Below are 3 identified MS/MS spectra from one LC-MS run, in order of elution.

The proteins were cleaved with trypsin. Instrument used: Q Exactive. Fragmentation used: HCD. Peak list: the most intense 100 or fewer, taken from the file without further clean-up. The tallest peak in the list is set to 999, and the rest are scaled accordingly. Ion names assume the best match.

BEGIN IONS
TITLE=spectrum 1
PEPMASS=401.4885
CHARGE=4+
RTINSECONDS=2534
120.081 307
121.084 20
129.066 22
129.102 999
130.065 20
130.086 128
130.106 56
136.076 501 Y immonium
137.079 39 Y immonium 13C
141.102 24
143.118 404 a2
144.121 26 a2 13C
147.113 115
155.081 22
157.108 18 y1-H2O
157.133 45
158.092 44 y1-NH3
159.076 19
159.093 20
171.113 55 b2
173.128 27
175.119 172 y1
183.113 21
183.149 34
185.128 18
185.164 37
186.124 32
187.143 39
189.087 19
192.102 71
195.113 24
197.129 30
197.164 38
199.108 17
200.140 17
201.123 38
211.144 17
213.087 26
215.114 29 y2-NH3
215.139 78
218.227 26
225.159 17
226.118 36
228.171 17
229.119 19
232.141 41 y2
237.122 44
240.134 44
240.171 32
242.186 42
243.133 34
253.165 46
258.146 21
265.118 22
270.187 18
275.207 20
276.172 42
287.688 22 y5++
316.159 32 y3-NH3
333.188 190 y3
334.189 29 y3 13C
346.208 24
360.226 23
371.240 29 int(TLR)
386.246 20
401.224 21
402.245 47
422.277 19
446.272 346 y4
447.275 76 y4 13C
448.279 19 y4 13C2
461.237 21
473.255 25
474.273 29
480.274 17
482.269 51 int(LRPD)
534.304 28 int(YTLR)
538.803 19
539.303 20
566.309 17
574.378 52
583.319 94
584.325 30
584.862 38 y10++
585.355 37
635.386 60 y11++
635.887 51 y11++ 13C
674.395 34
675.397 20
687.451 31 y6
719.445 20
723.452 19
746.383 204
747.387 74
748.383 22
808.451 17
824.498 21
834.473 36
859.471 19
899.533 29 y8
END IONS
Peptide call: GLYTLRPDLKITGR
Confidence: very strong, 99%
Competing matches: none
Calculated monoisotopic mass: 1601.9253 Da
Error: -0.3 ppm
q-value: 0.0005

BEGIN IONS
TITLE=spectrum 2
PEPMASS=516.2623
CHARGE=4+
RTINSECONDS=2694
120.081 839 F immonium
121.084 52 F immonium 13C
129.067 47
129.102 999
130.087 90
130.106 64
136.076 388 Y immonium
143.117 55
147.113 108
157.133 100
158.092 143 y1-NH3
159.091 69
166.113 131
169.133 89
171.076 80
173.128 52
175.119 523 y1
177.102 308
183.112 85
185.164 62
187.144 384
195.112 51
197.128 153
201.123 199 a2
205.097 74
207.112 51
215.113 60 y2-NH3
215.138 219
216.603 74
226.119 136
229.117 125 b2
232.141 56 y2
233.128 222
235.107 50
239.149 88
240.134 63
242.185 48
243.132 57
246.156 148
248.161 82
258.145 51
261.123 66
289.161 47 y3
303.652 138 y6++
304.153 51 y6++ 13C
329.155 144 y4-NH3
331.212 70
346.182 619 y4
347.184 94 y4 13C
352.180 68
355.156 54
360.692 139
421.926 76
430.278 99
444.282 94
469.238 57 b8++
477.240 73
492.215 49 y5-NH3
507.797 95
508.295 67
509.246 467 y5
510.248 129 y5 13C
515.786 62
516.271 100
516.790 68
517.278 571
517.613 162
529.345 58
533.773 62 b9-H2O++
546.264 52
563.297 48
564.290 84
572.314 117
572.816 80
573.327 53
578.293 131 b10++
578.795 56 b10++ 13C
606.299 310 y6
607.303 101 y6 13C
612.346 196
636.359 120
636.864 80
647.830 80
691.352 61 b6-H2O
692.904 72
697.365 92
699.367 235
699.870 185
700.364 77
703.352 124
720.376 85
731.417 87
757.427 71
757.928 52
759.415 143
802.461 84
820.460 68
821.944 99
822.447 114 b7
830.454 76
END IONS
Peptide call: LDSQKHIDFALTSPYGGGR
Confidence: very strong, 99%
Competing matches: none
Calculated monoisotopic mass: 2061.0280 Da
Error: -3.8 ppm
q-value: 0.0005

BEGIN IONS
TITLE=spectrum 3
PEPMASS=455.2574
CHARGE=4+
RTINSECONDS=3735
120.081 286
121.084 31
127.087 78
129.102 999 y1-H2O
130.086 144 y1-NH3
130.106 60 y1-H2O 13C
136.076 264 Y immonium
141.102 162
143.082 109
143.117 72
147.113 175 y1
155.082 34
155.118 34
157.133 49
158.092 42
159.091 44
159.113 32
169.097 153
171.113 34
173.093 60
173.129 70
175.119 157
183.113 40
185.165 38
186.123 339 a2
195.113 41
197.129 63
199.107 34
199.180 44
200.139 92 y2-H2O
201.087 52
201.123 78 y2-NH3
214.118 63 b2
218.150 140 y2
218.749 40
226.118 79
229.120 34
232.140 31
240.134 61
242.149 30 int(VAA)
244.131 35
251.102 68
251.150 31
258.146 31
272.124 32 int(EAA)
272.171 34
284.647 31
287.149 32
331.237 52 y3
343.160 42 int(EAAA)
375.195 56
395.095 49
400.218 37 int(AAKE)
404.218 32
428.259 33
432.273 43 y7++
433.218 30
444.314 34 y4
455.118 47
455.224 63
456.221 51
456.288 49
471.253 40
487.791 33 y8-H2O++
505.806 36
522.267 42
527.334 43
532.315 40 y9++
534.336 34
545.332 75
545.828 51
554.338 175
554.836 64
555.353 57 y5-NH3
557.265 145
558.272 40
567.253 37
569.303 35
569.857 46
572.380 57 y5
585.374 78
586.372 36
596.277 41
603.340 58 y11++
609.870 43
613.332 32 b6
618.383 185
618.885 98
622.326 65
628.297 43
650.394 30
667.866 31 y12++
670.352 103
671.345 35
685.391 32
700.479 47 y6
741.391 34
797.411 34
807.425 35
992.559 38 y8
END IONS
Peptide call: NVAAKEAAAEYKQLLAK
Confidence: very strong, 99%
Competing matches: none
Calculated monoisotopic mass: 1817.0047 Da
Error: -2.3 ppm
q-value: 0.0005